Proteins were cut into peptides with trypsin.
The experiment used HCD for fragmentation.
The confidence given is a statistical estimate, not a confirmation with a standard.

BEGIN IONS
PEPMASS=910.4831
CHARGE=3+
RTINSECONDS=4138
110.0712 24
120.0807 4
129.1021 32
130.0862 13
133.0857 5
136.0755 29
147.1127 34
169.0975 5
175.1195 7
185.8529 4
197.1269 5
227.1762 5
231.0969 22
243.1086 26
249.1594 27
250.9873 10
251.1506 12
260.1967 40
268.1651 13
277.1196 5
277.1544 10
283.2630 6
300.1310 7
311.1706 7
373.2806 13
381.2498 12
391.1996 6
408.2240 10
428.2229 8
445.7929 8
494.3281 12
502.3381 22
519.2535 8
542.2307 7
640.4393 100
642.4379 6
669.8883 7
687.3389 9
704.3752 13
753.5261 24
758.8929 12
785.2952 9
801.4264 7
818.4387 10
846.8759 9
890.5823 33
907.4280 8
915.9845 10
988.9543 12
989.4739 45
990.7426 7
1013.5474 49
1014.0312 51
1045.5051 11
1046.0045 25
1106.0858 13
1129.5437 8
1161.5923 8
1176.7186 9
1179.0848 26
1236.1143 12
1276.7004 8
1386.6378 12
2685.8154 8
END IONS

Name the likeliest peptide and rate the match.
1. LYNQGKPVNFDDYGDIHIPAVILK (confident)

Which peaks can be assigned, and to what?
imm(H) at 110.0712, imm(F) at 120.0807, y1-18 at 129.1021, y1-17 at 130.0862, imm(Y) at 136.0755, y1 at 147.1127, int PA at 169.0975, int PV at 197.1269, int IL at 227.1762, int NQ at 243.1086, a2 at 249.1594, int IH at 251.1506, y2 at 260.1967, int PAV at 268.1651, b2 at 277.1544, int NQG at 300.1310, int PVN at 311.1706, y3 at 373.2806, int IPAV at 381.2498, b3 at 391.1996, int NQGK at 428.2229, y8(2+) at 445.7929, y9(2+) at 502.3381, b4 at 519.2535, y6 at 640.4393, y12(2+) at 669.8883, b6-17 at 687.3389, b6 at 704.3752, y7 at 753.5261, b7 at 801.4264, y8 at 890.5823, b17(2+) at 988.9543, y18(2+) at 1013.5474, b18(2+) at 1045.5051, b18(2+) iso1 at 1046.0045, y20(2+) at 1106.0858, b20(2+) at 1129.5437, b10 at 1161.5923, b21(2+) at 1179.0848

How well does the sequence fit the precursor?
Against the calculated m/z of 910.4814, the error is +1.8 ppm.

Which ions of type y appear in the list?
y1, y2, y3, y6, y7, y8, y9, y12, y18 and y20.

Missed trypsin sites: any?
Missed sites: 0.